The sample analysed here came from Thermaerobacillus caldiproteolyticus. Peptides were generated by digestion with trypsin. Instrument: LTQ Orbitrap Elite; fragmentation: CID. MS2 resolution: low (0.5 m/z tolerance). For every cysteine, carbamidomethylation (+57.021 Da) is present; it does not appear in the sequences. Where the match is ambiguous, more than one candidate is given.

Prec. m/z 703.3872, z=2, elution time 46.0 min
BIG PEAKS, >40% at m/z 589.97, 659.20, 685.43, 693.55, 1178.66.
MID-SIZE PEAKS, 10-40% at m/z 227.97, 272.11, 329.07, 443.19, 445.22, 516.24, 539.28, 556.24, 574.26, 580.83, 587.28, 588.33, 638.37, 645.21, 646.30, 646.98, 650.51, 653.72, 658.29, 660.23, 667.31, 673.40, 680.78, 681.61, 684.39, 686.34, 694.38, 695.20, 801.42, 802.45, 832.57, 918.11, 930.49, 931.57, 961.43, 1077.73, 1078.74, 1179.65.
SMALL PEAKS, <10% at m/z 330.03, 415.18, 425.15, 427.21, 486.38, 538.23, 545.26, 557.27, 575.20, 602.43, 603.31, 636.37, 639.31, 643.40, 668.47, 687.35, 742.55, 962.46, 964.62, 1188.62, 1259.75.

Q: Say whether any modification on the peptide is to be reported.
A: No modifications to list.

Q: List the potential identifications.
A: VQTFEKVEQVAK
Probability: 99%

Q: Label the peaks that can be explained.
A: 445.22 = y4 | 574.26 = y5 | 673.40 = y6 | 801.42 = y7 | 930.49 = y8 | 539.28 = y9^2 | 1178.66 = y10 | 589.97 = y10^2 | 227.97 = b2 | 329.07 = b3 | 961.43 = b8 | 1188.62 = b10 | 1259.75 = b11 | 427.21 = y4-H2O | 556.24 = y5-H2O | 587.28 = b5-H2O | 575.20 = y5 iso1 | 802.45 = y7 iso1 | 931.57 = y8 iso1 | 962.46 = b8 iso1 | 1179.65 = y10 iso1

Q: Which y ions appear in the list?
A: y4, y5, y6, y7, y8, y9 and y10.

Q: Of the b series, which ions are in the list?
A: b2, b3, b8, b10 and b11.

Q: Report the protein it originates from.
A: Thioredoxin reductase (NADPH) (HNR31_001772, A0A7V9Z6N7), residues 91 to 102.